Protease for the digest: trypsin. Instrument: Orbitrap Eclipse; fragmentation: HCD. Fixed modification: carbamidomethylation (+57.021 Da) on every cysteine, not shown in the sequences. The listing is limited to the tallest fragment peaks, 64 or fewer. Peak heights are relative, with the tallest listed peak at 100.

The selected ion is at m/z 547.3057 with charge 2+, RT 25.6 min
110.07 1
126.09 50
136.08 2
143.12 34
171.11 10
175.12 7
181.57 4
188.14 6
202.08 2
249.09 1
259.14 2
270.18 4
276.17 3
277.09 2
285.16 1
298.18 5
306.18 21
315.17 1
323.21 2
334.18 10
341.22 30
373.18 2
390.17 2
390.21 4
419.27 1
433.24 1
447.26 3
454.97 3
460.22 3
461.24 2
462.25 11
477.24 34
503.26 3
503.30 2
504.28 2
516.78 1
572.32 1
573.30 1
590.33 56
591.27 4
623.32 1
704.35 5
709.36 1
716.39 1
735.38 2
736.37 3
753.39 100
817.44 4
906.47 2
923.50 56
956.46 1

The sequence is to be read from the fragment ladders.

The neutral mass of the precursor (m/z 547.3057, 2+) is 1092.597 Da.

For the y series, read from the C-terminus and start from water plus a proton (19.018):
y1 175.12: +156.10 = R
y2 276.17: +101.05 = T
y3 390.21: +114.04 = N
y4 477.24: +87.03 = S
y5 590.33: +113.09 = L/I
y6 753.39: +163.06 = Y
y? 923.50: +170.11 = a gap, perhaps A + V, or G + L/I
Gap between the last y ion and the whole peptide (MH+): 170.10 = a gap, perhaps A + V, or G + L/I

b fragments, read from the N-terminus, starting with one proton (1.007):
b2 171.11: +170.10 = a gap, perhaps A + V, or G + L/I
b? 341.22: +170.11 = a gap, perhaps A + V, or G + L/I
b? 504.28: +163.06 = Y

Sequence with mass gaps: <gap 170.10><gap 170.11>YLSNTR. Any L could be I.

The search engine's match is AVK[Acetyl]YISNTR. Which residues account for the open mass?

The gap of 170.10 is AV, calculated 170.106.
The gap of 170.11 is K[Acetyl], calculated 170.106.
Whole peptide: calculated 1092.593 Da, measured 1092.597.

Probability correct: 0.99
Annotated peaks: 175.12 (y1); 276.17 (y2); 390.21 (y3); 477.24 (y4); 590.33 (y5); 753.39 (y6); 923.50 (y7); 462.25 (y7++); 171.11 (b2); 341.22 (b3); 504.28 (b4); 259.14 (y2-NH3); 373.18 (y3-NH3); 460.22 (y4-NH3); 572.32 (y5-H2O); 573.30 (y5-NH3); 735.38 (y6-H2O); 736.37 (y6-NH3); 906.47 (y7-NH3); 323.21 (b3-H2O); 143.12 (a2); 202.08 (internal SN); 270.18 (internal VK[Acetyl]); 306.18 (internal K[Acetyl]Y-CO); 315.17 (internal ISN); 334.18 (internal K[Acetyl]Y); 433.24 (internal VK[Acetyl]Y); 447.26 (internal K[Acetyl]YI); 126.09 (imm(K(ac)-NH3)); 136.08 (imm(Y))